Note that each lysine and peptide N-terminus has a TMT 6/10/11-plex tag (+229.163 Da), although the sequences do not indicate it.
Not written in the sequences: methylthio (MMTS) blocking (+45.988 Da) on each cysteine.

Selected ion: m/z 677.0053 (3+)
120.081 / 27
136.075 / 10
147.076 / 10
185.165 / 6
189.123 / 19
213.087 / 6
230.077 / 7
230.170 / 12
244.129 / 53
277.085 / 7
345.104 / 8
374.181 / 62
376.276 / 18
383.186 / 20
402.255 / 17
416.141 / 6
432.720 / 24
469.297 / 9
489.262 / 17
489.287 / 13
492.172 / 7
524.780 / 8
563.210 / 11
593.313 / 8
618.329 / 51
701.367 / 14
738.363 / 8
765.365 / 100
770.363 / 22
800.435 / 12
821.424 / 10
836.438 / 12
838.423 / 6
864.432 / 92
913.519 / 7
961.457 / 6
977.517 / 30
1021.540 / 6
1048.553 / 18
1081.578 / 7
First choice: TASEM(ox)VLADDNFSTIVA
Match probability: 0.99
Calculated mass: 2027.9924 Da; Precursor error: +0.8 ppm; Explained intensity: 59%; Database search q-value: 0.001; Measured neutral mass: 2027.994 Da; Cleavage: one end was not made by the enzyme; Order not shown by the fragments: T1-A2, D9-I15, V16-A17
Annotated peaks:
765.365: b5
864.432: b6
618.329: b4
977.517: b7
120.081: F immonium
189.123: y2
1048.553: b8
402.255: b2
701.367: b5-64
489.287: b3
800.435: b6-64
230.170: intact tag
836.438: a6
345.104: internal DDN
913.519: b7-64
492.172: internal DDNF
230.077: internal DN
277.085: internal EM(ox)
416.141: internal ADDN

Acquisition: The sample was sourced from Mus musculus. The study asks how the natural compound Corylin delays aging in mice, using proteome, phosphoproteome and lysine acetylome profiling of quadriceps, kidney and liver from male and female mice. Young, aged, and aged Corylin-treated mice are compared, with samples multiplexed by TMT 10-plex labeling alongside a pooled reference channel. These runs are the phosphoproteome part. Sample conditions: strain: C57BL/6J; material: quadriceps muscle; extract: TiO2 phosphopeptide enrichment (acetyl-lysine flow-through); sex: male; mixed groups: young, aged, aged + Corylin, pooled reference. Enzyme used for proteolysis: trypsin. Tandem mass spectra were obtained on Orbitrap Fusion Lumos.